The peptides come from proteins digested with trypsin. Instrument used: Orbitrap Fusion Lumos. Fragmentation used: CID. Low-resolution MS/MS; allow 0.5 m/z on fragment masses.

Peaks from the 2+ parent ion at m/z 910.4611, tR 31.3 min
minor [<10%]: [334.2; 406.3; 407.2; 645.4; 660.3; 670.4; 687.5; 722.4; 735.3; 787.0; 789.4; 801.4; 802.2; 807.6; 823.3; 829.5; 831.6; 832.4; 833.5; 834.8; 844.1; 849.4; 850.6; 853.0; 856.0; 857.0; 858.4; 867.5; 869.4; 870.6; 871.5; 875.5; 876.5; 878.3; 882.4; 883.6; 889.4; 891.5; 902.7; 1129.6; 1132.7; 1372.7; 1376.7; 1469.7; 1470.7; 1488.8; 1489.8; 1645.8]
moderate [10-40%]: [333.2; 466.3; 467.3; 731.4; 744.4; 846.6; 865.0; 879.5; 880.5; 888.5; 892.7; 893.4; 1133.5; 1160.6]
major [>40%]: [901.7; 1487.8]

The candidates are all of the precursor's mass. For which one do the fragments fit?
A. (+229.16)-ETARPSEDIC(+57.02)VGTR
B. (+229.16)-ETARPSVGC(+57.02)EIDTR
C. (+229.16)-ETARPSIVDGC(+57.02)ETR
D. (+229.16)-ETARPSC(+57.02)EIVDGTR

Candidate D. Number of matched b and y ions: 10 for A, 8 for B, 7 for C and 14 for D.

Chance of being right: 99%
Peak labels:
- y3, 333.2
- y6, 660.3
- y7, 789.4
- y10, 1133.5
- y11^2, 645.4
- y13^2, 731.4
- b4, 687.5
- b6, 871.5
- b8, 1160.6
- b10, 1372.7
- b11, 1487.8
- b11^2, 744.4
- b13, 1645.8
- y8-18^2, 466.3
- y13-18^2, 722.4
- b4-17, 670.4
- b11-18, 1469.7
- b11-17, 1470.7
- p-18^2, 901.7
- b11 13C, 1488.8